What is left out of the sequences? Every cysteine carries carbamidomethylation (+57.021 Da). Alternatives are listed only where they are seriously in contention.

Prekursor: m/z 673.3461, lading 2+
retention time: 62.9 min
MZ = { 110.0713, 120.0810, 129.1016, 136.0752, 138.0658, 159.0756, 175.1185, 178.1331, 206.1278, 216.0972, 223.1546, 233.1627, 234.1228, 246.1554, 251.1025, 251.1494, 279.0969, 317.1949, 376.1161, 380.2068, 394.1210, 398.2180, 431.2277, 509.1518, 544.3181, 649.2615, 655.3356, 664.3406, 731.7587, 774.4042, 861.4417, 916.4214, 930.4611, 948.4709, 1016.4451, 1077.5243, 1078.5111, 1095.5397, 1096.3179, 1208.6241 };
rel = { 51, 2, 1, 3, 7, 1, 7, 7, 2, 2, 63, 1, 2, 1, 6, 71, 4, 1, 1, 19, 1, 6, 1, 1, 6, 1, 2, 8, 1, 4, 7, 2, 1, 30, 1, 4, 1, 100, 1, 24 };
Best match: HLFSSTENLAAR (confidence 0.99)
PTMs: none
Formula: C58H92N18O19
Theoretical neutral mass: 1344.6786 Da
Precursor error: -0.7 ppm
Cleavages seen: 10 of 11
Source protein: Rab11 family-interacting protein 1 (Rab11fip1, Q9D620)
Residues: 354-365
Taxon: Mus musculus
Fragment matches: y1 +R = 175.1185 | y2 +A = 246.1554 | y3 +A = 317.1949 | y5 +NL = 544.3181 | y7 +TE = 774.4042 | y8 +S = 861.4417 | y8^2 = 431.2277 | y9 +S = 948.4709 | y10 +F = 1095.5397 | y11 +L = 1208.6241 | b2 +HL = 251.1494 | b3 +F = 398.2180 | b8 = 916.4214 | y9-H2O = 930.4611 | y10-H2O = 1077.5243 | y10-NH3 = 1078.5111 | b3-H2O = 380.2068 | a2 = 223.1546 | precursor-H2O^2 = 664.3406 | immonium H = 110.0713 | immonium F = 120.0810

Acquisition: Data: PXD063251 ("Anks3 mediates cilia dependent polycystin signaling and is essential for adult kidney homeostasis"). Organism(s): Mus musculus. Sample conditions: strain: Pkd1 flox/flox; Pax8rtTA; TetOCre; material: primary kidney cell culture; extract: anti-Anks3 immunoprecipitate, 75 kDa gel band. The digesting enzyme was trypsin. Note that the instrument was Q Exactive Plus.